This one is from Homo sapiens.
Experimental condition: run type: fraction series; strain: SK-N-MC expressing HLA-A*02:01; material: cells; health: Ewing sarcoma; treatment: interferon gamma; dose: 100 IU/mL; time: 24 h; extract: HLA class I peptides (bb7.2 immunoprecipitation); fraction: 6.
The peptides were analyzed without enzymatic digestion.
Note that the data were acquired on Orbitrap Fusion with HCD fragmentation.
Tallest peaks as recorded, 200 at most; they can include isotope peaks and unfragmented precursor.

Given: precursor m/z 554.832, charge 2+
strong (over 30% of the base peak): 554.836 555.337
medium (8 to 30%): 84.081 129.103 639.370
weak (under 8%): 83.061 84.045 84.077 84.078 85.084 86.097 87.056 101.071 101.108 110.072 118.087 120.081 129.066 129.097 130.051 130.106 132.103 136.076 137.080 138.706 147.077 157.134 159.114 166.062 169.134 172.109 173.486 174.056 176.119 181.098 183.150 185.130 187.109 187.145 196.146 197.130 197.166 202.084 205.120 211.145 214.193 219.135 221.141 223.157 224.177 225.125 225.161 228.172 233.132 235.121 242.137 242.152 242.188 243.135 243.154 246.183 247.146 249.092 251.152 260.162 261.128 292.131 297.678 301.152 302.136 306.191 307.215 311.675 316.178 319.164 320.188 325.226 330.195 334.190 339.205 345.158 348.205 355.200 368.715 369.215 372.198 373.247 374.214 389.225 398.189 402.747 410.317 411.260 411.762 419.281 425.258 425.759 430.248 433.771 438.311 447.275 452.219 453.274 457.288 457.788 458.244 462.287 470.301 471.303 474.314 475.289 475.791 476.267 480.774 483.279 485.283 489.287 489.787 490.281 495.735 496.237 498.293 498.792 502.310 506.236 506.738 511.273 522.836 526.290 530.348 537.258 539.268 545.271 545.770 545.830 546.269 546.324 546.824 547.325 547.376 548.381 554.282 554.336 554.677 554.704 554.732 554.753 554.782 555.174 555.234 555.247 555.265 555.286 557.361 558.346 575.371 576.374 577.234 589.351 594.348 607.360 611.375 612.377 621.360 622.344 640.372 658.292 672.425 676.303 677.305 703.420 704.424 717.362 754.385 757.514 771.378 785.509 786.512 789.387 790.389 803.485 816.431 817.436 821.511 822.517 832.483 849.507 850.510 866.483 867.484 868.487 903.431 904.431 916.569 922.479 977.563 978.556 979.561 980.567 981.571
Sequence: KLM(ox)IHPLQI
Match confidence: 0.99
Mods: oxidation on M3
Matched intensity: 60%
Bonds covered: 8 of 8
Precursor neutral mass: 1107.649 Da
Residues the ladder does not order: none
Ions assigned: [(132.103, "y1"), (260.162, "y2"), (373.247, "y3"), (470.301, "y4"), (607.360, "y5"), (867.484, "y7"), (980.567, "y8"), (242.188, "b2"), (389.225, "b3"), (502.310, "b4"), (639.370, "b5"), (320.188, "b5²⁺"), (368.715, "b6²⁺"), (849.507, "b7"), (425.258, "b7²⁺"), (977.563, "b8"), (489.287, "b8²⁺"), (242.152, "y2-H2O"), (243.135, "y2-NH3"), (453.274, "y4-NH3"), (703.420, "y6-NH3"), (803.485, "y7-CH4SO"), (916.569, "y8-CH4SO"), (224.177, "b2-H2O"), (225.161, "b2-NH3"), (325.226, "b3-CH4SO"), (372.198, "b3-NH3"), (438.311, "b4-CH4SO"), (485.283, "b4-NH3"), (575.371, "b5-CH4SO"), (621.360, "b5-H2O"), (622.344, "b5-NH3"), (311.675, "b5-NH3²⁺"), (672.425, "b6-CH4SO"), (785.509, "b7-CH4SO"), (832.483, "b7-NH3"), (480.774, "b8-NH3²⁺"), (101.108, "a1"), (214.193, "a2"), (474.314, "a4"), (611.375, "a5"), (821.511, "a7"), (522.836, "parent-CH4SO²⁺"), (545.830, "parent-H2O²⁺"), (546.324, "parent-NH3²⁺"), (554.836, "parent²⁺"), (339.205, "int. PLQ"), (348.205, "int. IHP"), (374.214, "int. LM(ox)I"), (398.189, "int. M(ox)IH"), (476.267, "int. HPLQ"), (511.273, "int. LM(ox)IH"), (84.045, "immonium Q-NH3"), (84.081, "immonium K-NH3"), (86.097, "immonium L/I"), (101.071, "immonium Q"), (110.072, "immonium H"), (85.084, "immonium K-NH3 13C"), (243.154, "y2-H2O 13C"), (369.215, "b6²⁺ 13C"), (425.759, "b7²⁺ 13C"), (471.303, "y4 13C"), (489.787, "b8²⁺ 13C"), (546.824, "parent-NH3²⁺ 13C"), (547.325, "parent-NH3²⁺ 13C2"), (576.374, "b5-CH4SO 13C"), (612.377, "a5 13C"), (640.372, "b5 13C"), (704.424, "y6-NH3 13C"), (786.512, "b7-CH4SO 13C"), (822.517, "a7 13C"), (850.510, "b7 13C"), (868.487, "y7 13C"), (981.571, "y8 13C")]